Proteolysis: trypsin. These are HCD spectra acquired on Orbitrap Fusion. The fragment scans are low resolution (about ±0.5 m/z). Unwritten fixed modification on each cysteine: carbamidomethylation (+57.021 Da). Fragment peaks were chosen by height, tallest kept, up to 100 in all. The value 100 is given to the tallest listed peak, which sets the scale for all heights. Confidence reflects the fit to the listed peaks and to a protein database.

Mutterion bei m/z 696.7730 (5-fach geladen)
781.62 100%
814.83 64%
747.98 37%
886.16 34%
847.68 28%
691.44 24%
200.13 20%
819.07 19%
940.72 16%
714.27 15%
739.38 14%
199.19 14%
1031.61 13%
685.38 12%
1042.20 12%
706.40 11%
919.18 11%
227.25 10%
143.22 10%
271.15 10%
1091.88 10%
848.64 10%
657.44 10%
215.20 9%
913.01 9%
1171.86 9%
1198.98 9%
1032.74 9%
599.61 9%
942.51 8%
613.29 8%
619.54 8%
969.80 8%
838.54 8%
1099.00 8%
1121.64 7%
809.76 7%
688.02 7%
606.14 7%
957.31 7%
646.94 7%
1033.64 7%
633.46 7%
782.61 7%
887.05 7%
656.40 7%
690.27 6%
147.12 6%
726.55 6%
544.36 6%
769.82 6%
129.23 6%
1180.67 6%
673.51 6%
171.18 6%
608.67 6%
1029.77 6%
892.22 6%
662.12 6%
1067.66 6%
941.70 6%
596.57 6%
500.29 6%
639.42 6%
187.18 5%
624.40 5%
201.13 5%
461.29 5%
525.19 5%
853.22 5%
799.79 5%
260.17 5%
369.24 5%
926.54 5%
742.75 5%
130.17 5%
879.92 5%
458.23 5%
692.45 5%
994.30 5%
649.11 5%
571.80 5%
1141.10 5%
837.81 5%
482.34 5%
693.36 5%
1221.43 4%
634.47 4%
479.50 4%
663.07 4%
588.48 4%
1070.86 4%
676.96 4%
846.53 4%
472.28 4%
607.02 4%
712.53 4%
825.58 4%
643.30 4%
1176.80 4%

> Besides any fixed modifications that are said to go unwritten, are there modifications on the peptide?
No modifications to list.

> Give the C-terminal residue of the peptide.
K, that is, lysine.

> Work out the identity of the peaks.
y1 +K (147.12), y2 +L (260.17), y6 (706.40), y9 +PDI (1031.61), y14++ (819.07), y18+++ (685.38), y20+++ +TS (747.98), y21++ +T (1171.86), y21+++ (781.62), y22+++ +V (814.83), y23+++ +V (847.68), y24+++ +D (886.16), y25+++ +V (919.18), b2 +IL (227.25), b6 (613.29), b7 +L (726.55), b8 +V (825.58), b21+++ (739.38), a2 (199.19), y9 isotope (1032.74)

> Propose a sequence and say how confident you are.
1) ILGITDLVDVVTTSDDADRSKPHPDIFEAVLK (0.99)

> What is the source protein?
HAD family hydrolase (BK022_23540, A0A1S1P0Z0), residues 124 to 155; the same sequence is also encoded elsewhere (other genes: 2).

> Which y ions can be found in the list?
y1, y2, y6, y9, y14, y18, y20, y21, y22, y23, y24 and y25.

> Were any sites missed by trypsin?
1, located after R19.